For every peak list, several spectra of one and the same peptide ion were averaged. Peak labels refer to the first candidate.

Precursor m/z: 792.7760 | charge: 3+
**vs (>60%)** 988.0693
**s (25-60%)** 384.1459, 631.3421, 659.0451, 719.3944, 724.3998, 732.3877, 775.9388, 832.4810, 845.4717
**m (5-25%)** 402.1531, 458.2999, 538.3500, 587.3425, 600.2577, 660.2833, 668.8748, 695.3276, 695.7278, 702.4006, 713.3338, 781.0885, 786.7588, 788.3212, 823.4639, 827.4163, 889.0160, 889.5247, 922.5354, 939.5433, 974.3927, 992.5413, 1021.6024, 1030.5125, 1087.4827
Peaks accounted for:
| m/z | ion |
|---|---|
| 988.07 | y(18)^2 |
| 775.94 | y(14)^2 |
| 832.48 | y(15)^2 |
| 719.39 | y(13)^2 |
| 724.40 | y(6) |
| 384.15 | b(4)-18 |
| 823.46 | y(7) |
| 402.15 | b(4) |
| 922.54 | y(8) |
| 889.52 | y(16)^2+i |
| 668.87 | y(12)^2 |
| 889.02 | y(16)^2 |
| 538.35 | PTLLI internal |
| 1021.60 | y(9) |
| 695.33 | b(7)-18 |
| 939.54 | y(17)^2 |
| 713.33 | b(7) |
| 786.76 | precursor-18^3 |
| 587.34 | y(5) |
| 600.26 | b(6) |
| 458.30 | y(4) |
Putative peptide: EGSQPTLLITSDIVVVHEGIIR (prob. 99%)
Formula: C105H178N28O34
Matched intensity: 65%
Order taken from the database: E1-Q4, S11-I13, G19-R22

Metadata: The sample analysed here came from Zea mays. Peptides were fragmented with CID.